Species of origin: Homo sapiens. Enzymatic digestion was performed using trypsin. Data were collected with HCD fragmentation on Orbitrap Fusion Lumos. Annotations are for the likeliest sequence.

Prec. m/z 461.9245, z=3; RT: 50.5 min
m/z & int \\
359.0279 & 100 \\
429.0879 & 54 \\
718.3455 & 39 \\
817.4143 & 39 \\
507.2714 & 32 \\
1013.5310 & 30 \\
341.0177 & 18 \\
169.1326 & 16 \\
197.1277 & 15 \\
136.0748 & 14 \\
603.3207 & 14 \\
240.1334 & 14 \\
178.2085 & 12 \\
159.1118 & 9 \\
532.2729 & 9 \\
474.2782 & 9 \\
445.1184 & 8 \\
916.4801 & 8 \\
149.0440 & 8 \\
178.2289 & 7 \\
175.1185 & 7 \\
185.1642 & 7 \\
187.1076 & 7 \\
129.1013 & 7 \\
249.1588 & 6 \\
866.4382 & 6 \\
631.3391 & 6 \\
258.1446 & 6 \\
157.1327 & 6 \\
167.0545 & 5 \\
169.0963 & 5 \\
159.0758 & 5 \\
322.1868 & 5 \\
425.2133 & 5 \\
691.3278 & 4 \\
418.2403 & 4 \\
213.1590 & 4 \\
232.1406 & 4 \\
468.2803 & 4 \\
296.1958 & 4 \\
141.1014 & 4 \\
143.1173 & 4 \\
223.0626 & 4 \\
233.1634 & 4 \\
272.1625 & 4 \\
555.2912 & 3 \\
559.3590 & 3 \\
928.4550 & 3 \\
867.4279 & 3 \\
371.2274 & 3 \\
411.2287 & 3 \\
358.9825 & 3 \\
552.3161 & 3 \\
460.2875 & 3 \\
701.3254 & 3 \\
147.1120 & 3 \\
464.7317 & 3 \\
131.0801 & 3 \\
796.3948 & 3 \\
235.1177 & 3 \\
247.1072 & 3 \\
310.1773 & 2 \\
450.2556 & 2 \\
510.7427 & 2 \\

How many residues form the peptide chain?
Number of residues: 12.

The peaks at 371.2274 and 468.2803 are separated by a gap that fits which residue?
Measured gap 97.0529 versus residue mass 97.0528: a match to proline (P).

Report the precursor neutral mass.
The neutral mass is 1382.752 Da, from (m/z − 1.00728) × 3.

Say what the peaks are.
[(159.1118, "a2"), (169.0963, "b2-H2O"), (175.1185, "y1"), (187.1076, "b2"), (232.1406, "y2"), (240.1334, "b3-H2O"), (258.1446, "b3"), (296.1958, "int PVV"), (371.2274, "b4"), (468.2803, "b5"), (474.2782, "y3"), (507.2714, "y8++"), (603.3207, "y4"), (701.3254, "y5-NH3"), (718.3455, "y5"), (817.4143, "y6"), (916.4801, "y7"), (1013.5310, "y8")]

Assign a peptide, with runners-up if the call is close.
VSALPVVDEK(+114.04)GR
Estimated confidence: firm

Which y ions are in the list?
y1, y2, y3, y4, y5, y6, y7 and y8.

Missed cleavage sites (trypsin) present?
No missed cleavages.